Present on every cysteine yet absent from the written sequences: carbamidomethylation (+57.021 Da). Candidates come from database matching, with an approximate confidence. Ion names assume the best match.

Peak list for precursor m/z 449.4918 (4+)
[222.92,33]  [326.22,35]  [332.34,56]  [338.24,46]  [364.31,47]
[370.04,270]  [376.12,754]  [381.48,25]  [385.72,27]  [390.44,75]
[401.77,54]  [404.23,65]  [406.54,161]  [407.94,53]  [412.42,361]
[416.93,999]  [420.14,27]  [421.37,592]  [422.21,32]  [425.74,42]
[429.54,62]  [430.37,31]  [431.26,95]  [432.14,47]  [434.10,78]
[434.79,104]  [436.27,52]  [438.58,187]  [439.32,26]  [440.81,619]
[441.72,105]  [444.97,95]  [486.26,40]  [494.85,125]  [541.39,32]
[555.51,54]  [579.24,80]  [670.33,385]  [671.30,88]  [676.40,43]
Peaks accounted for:
494.85: y8(2+)
376.12: y9(3+) +H
670.33: b6
676.40: b12(2+)
671.30: b6 isotope
Plausible peptides:
- RVQGNDHSATRERRL	0.90
Modifications: none
Calculated monoisotopic mass: 1793.9357 Da
Precursor error: +1.3 ppm
Backbone bonds with an ion: 3 of 14
From protein: Inter-alpha-trypsin inhibitor heavy chain H4 (ITIH4, Q14624)
Protein positions: 898-912
Taxon: Homo sapiens
Order not fixed by the main ion series: R1-D6, S8-E12, R13-L15

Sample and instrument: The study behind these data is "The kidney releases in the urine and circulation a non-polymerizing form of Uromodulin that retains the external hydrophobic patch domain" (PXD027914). The origin of the sample is Homo sapiens. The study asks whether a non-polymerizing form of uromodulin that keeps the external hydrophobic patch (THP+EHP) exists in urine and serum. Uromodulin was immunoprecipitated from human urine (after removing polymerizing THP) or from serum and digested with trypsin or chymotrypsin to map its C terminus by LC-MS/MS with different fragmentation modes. Sample conditions: method: Orbitrap Fusion Lumos, chymotrypsin digest, CID. Enzymatic digestion was performed using chymotrypsin. Fragmentation was done with CID. The fragment scans are low resolution (about ±0.5 m/z).